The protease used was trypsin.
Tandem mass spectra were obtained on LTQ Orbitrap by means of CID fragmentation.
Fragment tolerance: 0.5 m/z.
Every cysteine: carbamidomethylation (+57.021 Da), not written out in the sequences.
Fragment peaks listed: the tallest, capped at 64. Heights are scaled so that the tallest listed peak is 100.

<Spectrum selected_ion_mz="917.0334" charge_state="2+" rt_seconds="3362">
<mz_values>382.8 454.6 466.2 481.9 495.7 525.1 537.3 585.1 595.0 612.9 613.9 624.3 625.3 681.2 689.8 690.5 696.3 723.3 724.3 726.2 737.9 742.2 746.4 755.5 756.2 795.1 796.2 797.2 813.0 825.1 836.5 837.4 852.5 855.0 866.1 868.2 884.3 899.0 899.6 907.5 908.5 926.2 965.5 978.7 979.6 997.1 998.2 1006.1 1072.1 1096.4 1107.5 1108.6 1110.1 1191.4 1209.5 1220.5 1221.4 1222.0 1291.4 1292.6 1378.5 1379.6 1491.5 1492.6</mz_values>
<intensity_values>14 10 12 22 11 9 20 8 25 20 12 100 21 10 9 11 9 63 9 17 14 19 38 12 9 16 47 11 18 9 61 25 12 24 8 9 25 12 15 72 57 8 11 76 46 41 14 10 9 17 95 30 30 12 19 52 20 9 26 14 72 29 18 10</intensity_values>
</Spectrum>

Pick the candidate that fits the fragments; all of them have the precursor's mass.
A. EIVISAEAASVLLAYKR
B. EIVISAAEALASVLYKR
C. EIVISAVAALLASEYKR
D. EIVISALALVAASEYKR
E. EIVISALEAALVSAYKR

Candidate E: EIVISALEAALVSAYKR.

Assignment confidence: 99%
Peak annotations: y3 at 466.2, y4 at 537.3, y5 at 624.3, y5 iso1 at 625.3, y13++ at 689.8, y6 at 723.3, y6 iso1 at 724.3, b7 at 726.2, y14++ at 746.4, y15++ at 796.2, y7 at 836.5, y16++ at 852.5, y8 at 907.5, y9 at 978.7, y9 iso1 at 979.6, y10 at 1107.5, y10 iso1 at 1108.6, b12 at 1209.5, y11 at 1220.5, y11 iso1 at 1221.4, y12 at 1291.4, y12 iso1 at 1292.6, y13 at 1378.5, y13 iso1 at 1379.6, y14 at 1491.5, y14 iso1 at 1492.6